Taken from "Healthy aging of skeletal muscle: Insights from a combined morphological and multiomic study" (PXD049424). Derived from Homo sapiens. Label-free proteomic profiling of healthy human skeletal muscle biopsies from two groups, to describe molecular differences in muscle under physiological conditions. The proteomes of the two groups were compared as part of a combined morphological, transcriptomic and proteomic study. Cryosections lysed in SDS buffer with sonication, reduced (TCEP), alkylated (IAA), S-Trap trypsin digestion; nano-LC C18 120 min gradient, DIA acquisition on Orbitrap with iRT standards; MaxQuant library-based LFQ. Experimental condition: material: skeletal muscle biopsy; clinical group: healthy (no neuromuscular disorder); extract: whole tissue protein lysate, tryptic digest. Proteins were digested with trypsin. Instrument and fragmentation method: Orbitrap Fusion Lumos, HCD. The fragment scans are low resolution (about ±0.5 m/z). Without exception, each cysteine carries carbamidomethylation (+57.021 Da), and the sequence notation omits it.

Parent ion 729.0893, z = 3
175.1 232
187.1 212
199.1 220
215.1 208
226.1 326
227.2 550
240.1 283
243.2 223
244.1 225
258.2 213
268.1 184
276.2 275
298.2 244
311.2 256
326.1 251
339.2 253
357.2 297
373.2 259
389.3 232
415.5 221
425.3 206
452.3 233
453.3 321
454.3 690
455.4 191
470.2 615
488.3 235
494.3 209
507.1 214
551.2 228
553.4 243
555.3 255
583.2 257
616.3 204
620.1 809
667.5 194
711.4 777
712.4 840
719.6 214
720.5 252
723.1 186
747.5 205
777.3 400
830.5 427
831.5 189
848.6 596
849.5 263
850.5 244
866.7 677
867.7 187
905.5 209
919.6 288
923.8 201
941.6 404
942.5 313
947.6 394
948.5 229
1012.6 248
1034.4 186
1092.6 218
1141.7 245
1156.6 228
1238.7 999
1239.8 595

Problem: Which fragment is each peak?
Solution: 276.2 -> y2, 389.3 -> y3, 488.3 -> y4, 941.6 -> y8, 1012.6 -> y9, 507.1 -> y9^2, 1141.7 -> y10, 1238.7 -> y11, 620.1 -> y11^2, 866.7 -> y16^2, 226.1 -> b2, 454.3 -> b4, 747.5 -> b7, 848.6 -> b8, 947.6 -> b9, 258.2 -> y2-H2O, 830.5 -> b8-H2O, 919.6 -> a9, 723.1 -> p-H2O^3, 455.4 -> b4 M+1, 948.5 -> b9 M+1, 1239.8 -> y11 M+1

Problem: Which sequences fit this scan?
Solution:
- KPEVPPVTVPEAPKEVVLEK - 99%